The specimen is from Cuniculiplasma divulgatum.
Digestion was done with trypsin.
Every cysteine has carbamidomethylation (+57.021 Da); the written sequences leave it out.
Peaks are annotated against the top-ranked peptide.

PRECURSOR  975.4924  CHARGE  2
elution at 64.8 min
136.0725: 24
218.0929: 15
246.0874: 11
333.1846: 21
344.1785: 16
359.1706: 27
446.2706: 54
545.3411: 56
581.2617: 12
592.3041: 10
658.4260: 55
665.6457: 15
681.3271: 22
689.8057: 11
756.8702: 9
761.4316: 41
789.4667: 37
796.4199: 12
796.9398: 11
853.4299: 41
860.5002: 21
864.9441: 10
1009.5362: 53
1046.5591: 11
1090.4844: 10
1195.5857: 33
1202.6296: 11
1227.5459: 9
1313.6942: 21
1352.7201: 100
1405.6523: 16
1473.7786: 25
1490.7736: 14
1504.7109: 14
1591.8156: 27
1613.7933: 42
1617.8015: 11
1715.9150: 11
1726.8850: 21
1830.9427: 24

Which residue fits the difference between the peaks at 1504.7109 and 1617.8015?
Gap 113.0906: leucine or isoleucine (L/I), residue mass 113.0841.

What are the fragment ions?
218.0929  a2
246.0874  b2
333.1846  y3
359.1706  b3
446.2706  y4
545.3411  y5
658.4260  y6
789.4667  y7
796.4199  y16²⁺
860.5002  y8
1046.5591  y10
1090.4844  b11
1405.6523  b14
1490.7736  y15
1504.7109  b15
1591.8156  y16
1617.8015  b16

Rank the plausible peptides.
NMITGTSQADAAMLVISAR
Certainty: high

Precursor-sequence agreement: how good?
The theoretical m/z is 975.4928, which gives an error of -0.4 ppm.